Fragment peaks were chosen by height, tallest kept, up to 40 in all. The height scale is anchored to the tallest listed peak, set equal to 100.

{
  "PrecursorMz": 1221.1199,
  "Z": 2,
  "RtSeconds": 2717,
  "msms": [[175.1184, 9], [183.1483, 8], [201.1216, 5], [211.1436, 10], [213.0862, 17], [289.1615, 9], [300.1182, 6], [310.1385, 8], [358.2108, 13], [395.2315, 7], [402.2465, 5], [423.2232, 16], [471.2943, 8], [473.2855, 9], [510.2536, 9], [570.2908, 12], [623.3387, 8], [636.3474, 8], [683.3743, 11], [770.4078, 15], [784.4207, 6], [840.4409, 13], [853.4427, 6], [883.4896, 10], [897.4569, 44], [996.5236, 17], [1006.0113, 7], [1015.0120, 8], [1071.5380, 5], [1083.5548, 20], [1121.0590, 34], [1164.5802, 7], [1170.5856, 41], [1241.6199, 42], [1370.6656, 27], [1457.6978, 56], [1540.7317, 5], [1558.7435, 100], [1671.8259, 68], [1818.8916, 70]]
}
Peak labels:
mz,ion
175.1184,y1 +R
289.1615,y2 +N
402.2465,y3 +I
473.2855,y4 +A
636.3474,y5 +Y
840.4409,y7 +GF
897.4569,y8 +G
996.5236,y9 +V
1083.5548,y10 +S
1170.5856,y11 +S
1241.6199,y12 +A
1370.6656,y13 +E
1457.6978,y14 +S
1558.7435,y15 +T
1671.8259,y16 +L
1818.8916,y17 +F
1015.0120,y19(2+) +PI
1121.0590,y21(2+) +PD
1164.5802,y22(2+) +S
201.1216,b2 +IS
510.2536,b5 +PDP
623.3387,b6 +I
770.4078,b7 +F
883.4896,b8 +L
1540.7317,y15-H2O
1006.0113,y19-H2O(2+)
183.1483,PI-CO internal
211.1436,PI internal
213.0862,PD internal
300.1182,SPD internal
310.1385,PDP internal
358.2108,PIF internal
423.2232,PDPI internal
471.2943,PIFL internal
570.2908,PDPIF internal
683.3743,PDPIFL internal
Best candidate: ISPDPIFLTSEASSVGGFYAINR, 99%
Calculated mass: 2440.2274 Da; Explained intensity: 97%; Cleavages seen: 20 of 22; Measured neutral mass: 2440.225 Da; Residues whose order the peaks leave open: P3-D4, G17-F18

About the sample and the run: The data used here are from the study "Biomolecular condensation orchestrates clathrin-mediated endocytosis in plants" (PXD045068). Sample organism: Arabidopsis thaliana. PSB-D Arabidopsis cell suspension cultures expressing AtEH1-linker-TurboID; biotinylated proteins streptavidin-enriched and digested; LC-MS/MS on Q Exactive; Mascot search; enrichment scored against unrelated-bait TurboID datasets. Sample conditions: strain: PSB-D; material: cell suspension culture. Proteins were subjected to digestion with trypsin. The instrument was Q Exactive.